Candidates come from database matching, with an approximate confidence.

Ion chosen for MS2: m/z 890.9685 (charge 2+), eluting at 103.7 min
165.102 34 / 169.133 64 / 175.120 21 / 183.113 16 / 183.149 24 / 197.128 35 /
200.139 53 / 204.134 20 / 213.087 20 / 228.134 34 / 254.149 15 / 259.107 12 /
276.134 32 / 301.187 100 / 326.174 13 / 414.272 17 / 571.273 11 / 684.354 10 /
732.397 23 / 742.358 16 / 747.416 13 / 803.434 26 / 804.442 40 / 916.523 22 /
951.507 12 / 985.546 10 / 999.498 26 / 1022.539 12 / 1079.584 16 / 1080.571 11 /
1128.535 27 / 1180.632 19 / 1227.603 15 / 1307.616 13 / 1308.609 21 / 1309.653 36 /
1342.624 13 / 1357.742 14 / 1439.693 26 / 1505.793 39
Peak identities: 1505.793 y15; 276.134 b2; 803.434 y9; 732.397 y8; 916.523 y10; 175.120 y1; 1180.632 y12; 1079.584 y11; 259.107 b2-NH3
Peptide matches:
1) FQPVETYLAGTSLAGAR 0.99
Calculated monoisotopic mass: 1779.9155 Da
Precursor error: +3.9 ppm
Matched intensity: 21%
From protein: Response regulaotr, CheY family belongs to the phcBSRQ operon that regulates phcA (phcQ, Q1LJ54)
Position in protein: 173-189
Species: Cupriavidus metallidurans
Measured neutral mass: 1779.922 Da

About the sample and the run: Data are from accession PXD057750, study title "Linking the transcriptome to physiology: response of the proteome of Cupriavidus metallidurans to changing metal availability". Source species: Cupriavidus metallidurans CH34. Experimental condition: medium: Tris-buffered mineral salt medium with sodium gluconate. Cleavage enzyme: trypsin. Instrument: Orbitrap Exploris 480 (fragmentation by HCD).